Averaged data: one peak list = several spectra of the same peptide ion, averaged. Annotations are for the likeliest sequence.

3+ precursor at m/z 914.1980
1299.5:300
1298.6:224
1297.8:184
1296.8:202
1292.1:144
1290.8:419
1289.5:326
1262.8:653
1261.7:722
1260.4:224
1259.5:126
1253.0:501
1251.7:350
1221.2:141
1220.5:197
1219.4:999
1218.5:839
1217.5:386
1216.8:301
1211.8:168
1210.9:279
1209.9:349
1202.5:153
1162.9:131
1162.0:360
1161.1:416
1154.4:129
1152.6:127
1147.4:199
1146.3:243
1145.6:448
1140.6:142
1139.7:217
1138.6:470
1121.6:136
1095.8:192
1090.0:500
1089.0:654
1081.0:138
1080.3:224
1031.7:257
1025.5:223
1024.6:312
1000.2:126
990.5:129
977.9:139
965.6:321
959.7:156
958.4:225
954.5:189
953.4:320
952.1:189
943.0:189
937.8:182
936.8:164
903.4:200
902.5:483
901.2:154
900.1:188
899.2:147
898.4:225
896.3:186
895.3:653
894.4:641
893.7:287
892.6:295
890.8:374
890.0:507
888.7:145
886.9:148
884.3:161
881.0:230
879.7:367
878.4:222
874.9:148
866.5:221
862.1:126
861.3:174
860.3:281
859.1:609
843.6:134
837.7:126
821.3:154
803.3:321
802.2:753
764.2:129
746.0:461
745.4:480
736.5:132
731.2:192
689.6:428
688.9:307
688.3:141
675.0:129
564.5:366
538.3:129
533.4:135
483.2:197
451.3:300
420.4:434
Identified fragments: y(1) (451.3), y(2) (564.5), y(5) (953.4), y(6) (1024.6), y(7) (1138.6), y(8) (1251.7), y(13)^2 (888.7), y(15)^2 (1161.1), b(1) (420.4), b(2) (533.4), b(3) (965.6), b(7)^2 (688.9), b(8)^2 (745.4), b(9)^2 (802.2), b(10)^2 (859.1), b(11)^2 (894.4), b(13)^2 (1031.7), b(14)^2 (1089.0), b(15)^2 (1145.6), y(5) iso1 (954.5), y(6) iso1 (1025.5), y(7) iso1 (1139.7)
Match: [iTRAQ8plex]-DLK[iTRAQ8plex]PSNLLLNANC[Carbamidomethyl]DLK[iTRAQ8plex] (confidence 0.99)
PTMs: an iTRAQ 8-plex tag on the N-terminus, an iTRAQ 8-plex tag on K3, carbamidomethylation on C13 and an iTRAQ 8-plex tag on K16
Matched intensity: 29%
Bond coverage: 11 of 15
Order taken from the database: P4-L7, N12-C13

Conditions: The sample is from Arabidopsis thaliana. For these spectra the fragmentation method was CID. Fragments were measured at unit resolution, so match them within 0.5 m/z.